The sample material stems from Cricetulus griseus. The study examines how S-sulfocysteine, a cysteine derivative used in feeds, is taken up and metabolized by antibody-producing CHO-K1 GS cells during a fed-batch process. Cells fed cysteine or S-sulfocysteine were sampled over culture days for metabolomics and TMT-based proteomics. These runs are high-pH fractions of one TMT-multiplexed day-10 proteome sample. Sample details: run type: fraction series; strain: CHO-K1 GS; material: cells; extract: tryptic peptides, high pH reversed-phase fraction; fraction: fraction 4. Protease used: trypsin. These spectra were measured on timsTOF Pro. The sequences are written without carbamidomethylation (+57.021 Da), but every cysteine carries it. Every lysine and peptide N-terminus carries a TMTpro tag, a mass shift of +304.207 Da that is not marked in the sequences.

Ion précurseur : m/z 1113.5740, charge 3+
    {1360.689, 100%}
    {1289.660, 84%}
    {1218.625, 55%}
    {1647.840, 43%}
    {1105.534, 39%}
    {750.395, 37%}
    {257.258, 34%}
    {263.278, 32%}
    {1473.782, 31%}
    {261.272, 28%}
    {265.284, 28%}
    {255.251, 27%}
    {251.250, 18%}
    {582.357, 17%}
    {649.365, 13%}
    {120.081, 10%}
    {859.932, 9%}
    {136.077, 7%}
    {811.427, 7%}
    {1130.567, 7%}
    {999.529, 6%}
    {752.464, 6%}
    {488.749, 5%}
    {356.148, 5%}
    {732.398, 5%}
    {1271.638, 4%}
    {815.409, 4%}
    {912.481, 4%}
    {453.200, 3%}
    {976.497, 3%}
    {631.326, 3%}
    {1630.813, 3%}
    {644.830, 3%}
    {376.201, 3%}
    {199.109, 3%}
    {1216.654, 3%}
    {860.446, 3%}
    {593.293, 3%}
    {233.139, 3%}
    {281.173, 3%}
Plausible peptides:
1. GADTTPEELAALFAPYGTVMSCAVMK - 99%
Modified residues: only the fixed ones | Elemental formula: C135[13C]14H238N30[15N]4O45S3 | Monoisotopic mass: 3337.6894 Da | Error: +3.2 ppm | Backbone bonds with an ion: 14 of 25 | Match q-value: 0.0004 | Protein's organism: Cricetulus griseus | Observed mass: 3337.700 Da | Order taken from the database: G1-T5, P6-E7, P15-V19, A23-V24, M25-K26
Peaks accounted for:
* 120.081 = imm(F)
* 136.077 = imm(Y)
* 199.109 = internal TP
* 356.148 = internal PEE
* 582.357 = y2+
* 631.326 = b4-H2O+
* 732.398 = b5-H2O+
* 750.395 = b5+
* 752.464 = y4+
* 815.409 = y12-H2O++
* 859.932 = y13++
* 912.481 = y5+
* 976.497 = b7+
* 999.529 = y6+
* 1105.534 = b8+
* 1130.567 = y7+
* 1218.625 = b9+
* 1271.638 = b10-H2O+
* 1289.660 = b10+
* 1360.689 = b11+
* 1473.782 = b12+
* 1630.813 = y12-NH3+
* 1647.840 = y12+